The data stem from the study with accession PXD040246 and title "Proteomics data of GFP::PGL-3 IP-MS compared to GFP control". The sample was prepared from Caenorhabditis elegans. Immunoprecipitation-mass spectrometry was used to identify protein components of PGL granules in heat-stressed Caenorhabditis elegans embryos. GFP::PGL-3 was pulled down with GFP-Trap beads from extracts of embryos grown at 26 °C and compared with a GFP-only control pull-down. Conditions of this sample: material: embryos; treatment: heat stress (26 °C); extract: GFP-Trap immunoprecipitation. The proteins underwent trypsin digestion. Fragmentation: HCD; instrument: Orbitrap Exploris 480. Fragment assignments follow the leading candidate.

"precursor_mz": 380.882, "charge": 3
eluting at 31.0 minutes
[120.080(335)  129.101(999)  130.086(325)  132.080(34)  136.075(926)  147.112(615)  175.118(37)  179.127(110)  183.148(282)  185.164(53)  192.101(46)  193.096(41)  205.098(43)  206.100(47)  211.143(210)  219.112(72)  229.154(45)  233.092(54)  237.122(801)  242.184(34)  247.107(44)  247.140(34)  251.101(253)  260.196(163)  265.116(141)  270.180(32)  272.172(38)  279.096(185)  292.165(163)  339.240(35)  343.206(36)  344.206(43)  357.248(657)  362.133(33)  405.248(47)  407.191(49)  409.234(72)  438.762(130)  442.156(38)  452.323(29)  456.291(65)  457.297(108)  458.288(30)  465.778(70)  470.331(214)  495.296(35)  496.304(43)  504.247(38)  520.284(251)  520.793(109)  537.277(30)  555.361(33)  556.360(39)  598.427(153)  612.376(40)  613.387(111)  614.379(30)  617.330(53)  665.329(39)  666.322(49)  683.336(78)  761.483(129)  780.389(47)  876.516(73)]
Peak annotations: 129.101 = y1-18 | 130.086 = y1-17 | 136.075 = imm. Y | 147.112 = y1 | 179.127 = y3^2 | 183.148 = IP-28 internal | 211.143 = IP internal | 237.122 = a2 | 242.184 = y2-18 | 247.107 = b2-18 | 251.101 = YD-28 internal | 260.196 = y2 | 265.116 = b2 | 279.096 = YD internal | 292.165 = YK internal | 357.248 = y3 | 362.133 = b3-18 | 405.248 = YKI internal | 407.191 = DYK internal | 438.762 = y7^2 | 442.156 = YDY internal | 452.323 = y4-18 | 470.331 = y4 | 598.427 = y5 | 761.483 = y6 | 876.516 = y7
Likeliest peptide: TYDYKIPIK (secure)
Modified residues: none | Formula: C55H85N11O15 | Monoisotopic mass: 1139.6227 Da | Bond coverage: 7 of 8 | Protein match: FACT complex subunit SSRP1-A (hmg-4, P41848) | Protein positions: 230-238 | Species: Caenorhabditis elegans | Measured neutral mass: 1139.624 Da